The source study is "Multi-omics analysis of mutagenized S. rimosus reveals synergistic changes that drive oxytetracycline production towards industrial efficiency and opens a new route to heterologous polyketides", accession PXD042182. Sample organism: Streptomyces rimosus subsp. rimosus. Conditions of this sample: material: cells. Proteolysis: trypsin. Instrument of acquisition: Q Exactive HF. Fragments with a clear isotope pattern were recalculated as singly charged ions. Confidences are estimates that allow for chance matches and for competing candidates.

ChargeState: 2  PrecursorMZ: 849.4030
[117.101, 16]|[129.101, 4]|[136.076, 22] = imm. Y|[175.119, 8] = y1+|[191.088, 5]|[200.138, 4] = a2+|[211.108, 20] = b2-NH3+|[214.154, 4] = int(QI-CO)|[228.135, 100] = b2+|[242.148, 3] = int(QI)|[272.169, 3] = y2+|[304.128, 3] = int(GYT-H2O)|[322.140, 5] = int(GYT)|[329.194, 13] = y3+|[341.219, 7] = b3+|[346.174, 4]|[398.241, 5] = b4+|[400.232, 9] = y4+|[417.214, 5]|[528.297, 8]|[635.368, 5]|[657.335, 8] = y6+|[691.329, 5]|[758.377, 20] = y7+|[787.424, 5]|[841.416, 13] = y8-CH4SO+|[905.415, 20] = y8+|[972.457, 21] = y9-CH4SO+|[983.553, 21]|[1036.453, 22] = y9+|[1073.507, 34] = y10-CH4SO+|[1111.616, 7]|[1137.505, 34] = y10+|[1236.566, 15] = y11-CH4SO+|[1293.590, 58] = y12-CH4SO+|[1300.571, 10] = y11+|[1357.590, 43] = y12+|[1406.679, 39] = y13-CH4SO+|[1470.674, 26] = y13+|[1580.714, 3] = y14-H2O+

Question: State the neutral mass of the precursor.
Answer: 1696.791 Da, where the mass equals 2 times (m/z − 1.00728).

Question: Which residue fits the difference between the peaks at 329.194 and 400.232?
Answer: gap=71.038; residue=alanine (A); residue mass=71.037

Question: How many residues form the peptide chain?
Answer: Number of residues: 15.

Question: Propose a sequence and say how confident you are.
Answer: VQIGYTMM(+15.99)TEQAGPR (98%)

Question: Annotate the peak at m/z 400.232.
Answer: Ion: y4+. m/z: 400.232. Corresponds to the last 4 residues (AGPR), charge 1+.

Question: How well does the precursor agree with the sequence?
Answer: The calculated m/z is 849.4029, so the error is +0.1 ppm.

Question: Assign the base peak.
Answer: The annotation at m/z 228.135 is b2+, which stands for the first 2 residues (VQ), charge 1+.